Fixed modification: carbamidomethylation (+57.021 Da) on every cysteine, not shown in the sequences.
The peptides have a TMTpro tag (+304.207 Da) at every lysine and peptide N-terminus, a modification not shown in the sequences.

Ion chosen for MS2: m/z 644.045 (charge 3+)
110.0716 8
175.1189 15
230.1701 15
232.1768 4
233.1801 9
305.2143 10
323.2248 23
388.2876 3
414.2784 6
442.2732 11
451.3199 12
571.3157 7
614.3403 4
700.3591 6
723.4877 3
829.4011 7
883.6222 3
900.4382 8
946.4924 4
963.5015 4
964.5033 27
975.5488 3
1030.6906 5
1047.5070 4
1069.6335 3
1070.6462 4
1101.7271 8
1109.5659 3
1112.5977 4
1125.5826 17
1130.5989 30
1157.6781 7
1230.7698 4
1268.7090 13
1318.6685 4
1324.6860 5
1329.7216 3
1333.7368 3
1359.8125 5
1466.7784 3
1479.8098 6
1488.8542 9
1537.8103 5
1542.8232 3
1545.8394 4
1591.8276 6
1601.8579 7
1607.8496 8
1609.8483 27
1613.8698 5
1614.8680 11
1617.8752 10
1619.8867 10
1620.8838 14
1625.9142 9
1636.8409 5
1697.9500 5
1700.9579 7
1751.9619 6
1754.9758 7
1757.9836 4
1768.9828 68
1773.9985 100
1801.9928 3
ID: HEEEAFKK [confident]
Chemical formula: C69[13C]21H143N15[15N]6O24; Calculated mass: 1929.1141 Da; Matched intensity: 18%; Backbone bonds with an ion: 7 of 7; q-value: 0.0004; From protein: 28S ribosomal protein S34, mitochondrial (MRPS34, A0A9F2QWF2); Protein positions: 144-151; Species: Python bivittatus; Measured neutral mass: 1929.113 Da
Identified fragments: 451.3199 y_1 | 442.2732 b_1 | 305.2143 intact tag | 1488.8542 y_7 | 900.4382 b_5 | 110.0716 imm(H) | 1101.7271 y_4 | 829.4011 b_4 | 571.3157 b_2 | 414.2784 a_1 | 700.3591 b_3 | 1479.8098 b_7 | 1359.8125 y_6 | 1030.6906 y_3 | 1047.5070 b_6 | 1230.7698 y_5 | 883.6222 y_2

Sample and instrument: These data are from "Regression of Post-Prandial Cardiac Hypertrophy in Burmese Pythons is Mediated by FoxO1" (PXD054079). In terms of species, the sample is from Python bivittatus. The sample: material: heart ventricle tissue; mixed: pooled feeding timepoints (TMT multiplex). Digestion enzyme: trypsin. Measured on Q Exactive HF-X. Processing: isotope clusters collapsed and converted to charge 1; other peaks left as measured.